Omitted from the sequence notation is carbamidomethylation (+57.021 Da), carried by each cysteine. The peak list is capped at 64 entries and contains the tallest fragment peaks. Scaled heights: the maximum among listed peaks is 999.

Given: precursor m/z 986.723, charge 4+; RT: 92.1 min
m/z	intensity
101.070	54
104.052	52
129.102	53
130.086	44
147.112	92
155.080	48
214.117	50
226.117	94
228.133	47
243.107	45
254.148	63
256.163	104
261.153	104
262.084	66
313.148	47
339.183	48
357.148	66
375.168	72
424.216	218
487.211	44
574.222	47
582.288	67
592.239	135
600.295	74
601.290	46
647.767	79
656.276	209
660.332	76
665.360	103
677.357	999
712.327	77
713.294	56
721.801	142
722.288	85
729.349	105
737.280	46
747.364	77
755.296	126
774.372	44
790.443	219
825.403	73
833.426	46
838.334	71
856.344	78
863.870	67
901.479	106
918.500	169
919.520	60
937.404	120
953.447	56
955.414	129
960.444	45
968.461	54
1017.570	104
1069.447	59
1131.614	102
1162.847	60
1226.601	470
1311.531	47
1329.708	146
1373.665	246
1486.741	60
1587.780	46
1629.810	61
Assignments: {"147.112": "y1 +K", "261.153": "y2 +N", "424.216": "y3 +Y", "677.357": "y6 +PGV", "339.183": "y6²⁺", "790.443": "y7 +L", "918.500": "y8 +Q", "1017.570": "y9 +V", "1131.614": "y10 +N", "1329.708": "y12 +PT", "665.360": "y12²⁺", "1629.810": "y15 +ADN", "262.084": "b3 +M[+15.9949]GG", "592.239": "b6 +TTQ", "755.296": "b7 +Y", "856.344": "b8 +T", "955.414": "b9 +V", "1069.447": "b10 +N", "129.102": "y1-H2O", "130.086": "y1-NH3", "660.332": "y6-NH3", "901.479": "y8-NH3", "574.222": "b6-H2O", "737.280": "b7-H2O", "838.334": "b8-H2O", "937.404": "b9-H2O", "155.080": "int. PG", "214.117": "int. VN", "228.133": "int. NI", "243.107": "int. NQ", "254.148": "int. PGV", "313.148": "int. NPT", "357.148": "int. NNQ", "375.168": "int. LM[+15.9949]N", "101.070": "Imm-Q", "104.052": "Imm-M"}
Plausible peptides:
1) M[+15.9949]GGTTQYTVNNQMVNATLM[+15.9949]NIADNPTNVQLPGVYNK [good, 85%]
Mods: oxidation on M1 and oxidation on M19; Monoisotopic mass: 3942.8550 Da; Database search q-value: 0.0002; Precursor neutral mass: 3942.863 Da; Order taken from the database: M1-G3, T4-Q6, N11-I21, A22-N24, P25-T26, P31-V33

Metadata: Taxon: Marchantia polymorpha. Sample details: run type: fraction series; material: thallus with rhizoids; pooled conditions: Tak-1, Tak-2, Mpfer-1, Mpmri-1; extract: strong cation exchange fractionation; fraction: SCX fraction 5. Cleavage enzyme: trypsin. Recorded with HCD fragmentation (instrument: Q Exactive Plus).